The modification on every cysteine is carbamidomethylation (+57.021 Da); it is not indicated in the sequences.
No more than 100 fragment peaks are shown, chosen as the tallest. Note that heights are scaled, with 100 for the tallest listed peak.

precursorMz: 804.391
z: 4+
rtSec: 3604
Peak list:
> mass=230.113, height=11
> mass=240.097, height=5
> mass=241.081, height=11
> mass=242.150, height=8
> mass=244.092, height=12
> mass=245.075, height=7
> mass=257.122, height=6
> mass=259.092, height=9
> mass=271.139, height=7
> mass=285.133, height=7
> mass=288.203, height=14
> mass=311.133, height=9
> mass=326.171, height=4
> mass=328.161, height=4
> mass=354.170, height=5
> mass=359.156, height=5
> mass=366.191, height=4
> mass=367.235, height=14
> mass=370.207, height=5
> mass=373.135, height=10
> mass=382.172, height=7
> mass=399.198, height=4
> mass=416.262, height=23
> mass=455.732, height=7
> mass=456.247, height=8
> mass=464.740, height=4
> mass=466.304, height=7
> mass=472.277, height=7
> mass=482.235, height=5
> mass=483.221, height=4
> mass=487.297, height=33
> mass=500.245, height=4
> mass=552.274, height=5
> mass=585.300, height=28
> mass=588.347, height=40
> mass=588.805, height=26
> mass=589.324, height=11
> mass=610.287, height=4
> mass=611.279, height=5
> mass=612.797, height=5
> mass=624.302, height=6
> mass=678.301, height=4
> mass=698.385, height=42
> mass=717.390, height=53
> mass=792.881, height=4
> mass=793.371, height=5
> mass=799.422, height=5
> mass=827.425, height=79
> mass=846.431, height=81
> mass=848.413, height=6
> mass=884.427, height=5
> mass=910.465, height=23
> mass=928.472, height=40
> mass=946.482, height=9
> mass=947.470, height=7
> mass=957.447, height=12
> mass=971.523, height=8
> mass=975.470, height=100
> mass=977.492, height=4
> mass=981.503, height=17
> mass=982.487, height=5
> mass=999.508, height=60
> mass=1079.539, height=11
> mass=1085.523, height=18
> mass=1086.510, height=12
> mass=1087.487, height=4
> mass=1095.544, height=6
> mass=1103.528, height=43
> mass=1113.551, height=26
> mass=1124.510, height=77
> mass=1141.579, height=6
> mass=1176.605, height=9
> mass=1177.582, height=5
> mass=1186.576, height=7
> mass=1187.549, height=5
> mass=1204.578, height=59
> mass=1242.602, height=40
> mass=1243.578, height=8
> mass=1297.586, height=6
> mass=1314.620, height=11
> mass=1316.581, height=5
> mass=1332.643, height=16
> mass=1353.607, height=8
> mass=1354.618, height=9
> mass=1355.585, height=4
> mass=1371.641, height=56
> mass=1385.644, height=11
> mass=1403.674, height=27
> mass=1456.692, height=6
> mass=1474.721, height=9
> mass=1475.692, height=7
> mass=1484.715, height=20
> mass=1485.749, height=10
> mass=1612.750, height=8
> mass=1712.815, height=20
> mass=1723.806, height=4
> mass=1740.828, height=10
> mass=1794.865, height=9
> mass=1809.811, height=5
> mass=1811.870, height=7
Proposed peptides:
* ARVEELETANEELQQAAQTQEEETAQLR (confidence 99%)
Molecular formula: C131H216N40O54
Calculated monoisotopic mass: 3213.5386 Da
Protein match: GRIP domain-containing protein (SMACR_06246, A0A8S8ZCZ8)
Protein positions: 117-144
Organism: Sordaria macrospora
Neutral mass: 3213.535 Da
Ions assigned:
230.113: int QT
241.081: int EE-H2O
242.150: int LQ
244.092: int NE
259.092: int EE
271.139: int QAA
288.203: y2
328.161: int QQA
359.156: int TQE
370.207: int LQQ
373.135: int NEE
399.198: int QQAA
416.262: y3
455.732: b8-H2O(2+)
456.247: b4
464.740: b8(2+)
487.297: y4
552.274: y9(2+)
585.300: b5
588.347: y5
612.797: b11-H2O(2+)
698.385: b6
717.390: y6
792.881: y14-H2O(2+)
793.371: y14-NH3(2+)
827.425: b7
846.431: y7
910.465: b8-H2O
928.472: b8
957.447: y8-H2O
975.470: y8
981.503: b9-H2O
982.487: b9-NH3
999.508: b9
1085.523: y9-H2O
1086.510: y9-NH3
1095.544: b10-H2O
1103.528: y9
1113.551: b10
1186.576: y10-H2O
1187.549: y10-NH3
1204.578: y10
1242.602: b11
1314.620: y11-H2O
1332.643: y11
1353.607: b12-H2O
1354.618: b12-NH3
1371.641: b12
1385.644: y12-H2O
1403.674: y12
1456.692: y13-H2O
1474.721: y13
1484.715: b13
1712.815: y15-H2O
1723.806: b15-NH3
1740.828: b15
1794.865: b16-NH3
1811.870: b16

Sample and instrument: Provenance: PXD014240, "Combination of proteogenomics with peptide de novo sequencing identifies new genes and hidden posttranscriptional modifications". The sample material stems from Sordaria macrospora. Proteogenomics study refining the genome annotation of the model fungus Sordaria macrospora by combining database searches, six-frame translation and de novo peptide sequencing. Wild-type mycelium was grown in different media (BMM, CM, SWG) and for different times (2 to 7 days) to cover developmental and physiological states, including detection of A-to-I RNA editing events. Conditions of this sample: strain: R19027 (wild type); genotype: wild type; genome: PRJNA391581; material: mycelium; time: 7 days; medium: BMM liquid medium; method: trypsin digestion, pH 8. Protein cleavage by trypsin.